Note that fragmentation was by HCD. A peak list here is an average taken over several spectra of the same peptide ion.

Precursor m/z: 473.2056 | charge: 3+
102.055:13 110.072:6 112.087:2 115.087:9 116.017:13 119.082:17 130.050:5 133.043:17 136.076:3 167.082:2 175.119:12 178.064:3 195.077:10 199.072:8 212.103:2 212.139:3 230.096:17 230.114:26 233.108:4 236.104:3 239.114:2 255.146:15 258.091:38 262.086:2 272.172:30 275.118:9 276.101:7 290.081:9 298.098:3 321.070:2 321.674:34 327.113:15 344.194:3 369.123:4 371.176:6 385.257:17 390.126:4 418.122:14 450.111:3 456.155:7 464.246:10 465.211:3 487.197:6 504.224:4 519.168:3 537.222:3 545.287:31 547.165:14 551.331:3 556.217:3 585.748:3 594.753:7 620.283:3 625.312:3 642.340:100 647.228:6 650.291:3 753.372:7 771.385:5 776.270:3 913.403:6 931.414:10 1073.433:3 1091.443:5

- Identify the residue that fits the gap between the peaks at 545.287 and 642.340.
  The interval measures 97.053 and matches proline (P), residue mass 97.053.

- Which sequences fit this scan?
  TQPC(cam)C(cam)EPC(cam)LPR
Confidence: near certain, 99%

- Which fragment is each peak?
  102.06 [imm(E)], 112.09 [imm(R-NH3)], 133.04 [imm(C(cam))], 175.12 [y1], 212.10 [b2-H2O], 230.10 [int. PC(cam)-CO], 230.11 [b2], 255.15 [y2-NH3], 258.09 [int. PC(cam)], 262.09 [int. C(cam)E-CO], 272.17 [y2], 290.08 [int. C(cam)E], 321.07 [int. C(cam)C(cam)], 321.67 [y5++], 371.18 [int. PC(cam)L], 385.26 [y3], 418.12 [int. PC(cam)C(cam)], 450.11 [int. C(cam)C(cam)E], 487.20 [b4], 537.22 [y8-H2O++], 545.29 [y4], 547.17 [int. PC(cam)C(cam)E], 585.75 [y9-H2O++], 594.75 [y9++], 625.31 [y5-NH3], 642.34 [y5], 647.23 [b5], 753.37 [y6-H2O], 771.39 [y6], 776.27 [b6], 913.40 [y7-H2O], 931.41 [y7], 1073.43 [y8-H2O], 1091.44 [y8]

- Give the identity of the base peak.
  m/z 642.340 is assigned as y5, that is, the last 5 residues (PCLPR), charge 1+.

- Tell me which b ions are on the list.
  b2, b4, b5 and b6.

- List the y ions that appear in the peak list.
  y1, y2, y3, y4, y5, y6, y7, y8 and y9.

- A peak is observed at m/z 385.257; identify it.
  At m/z 385.257: y3, corresponding to the last 3 residues (LPR), charge 1+.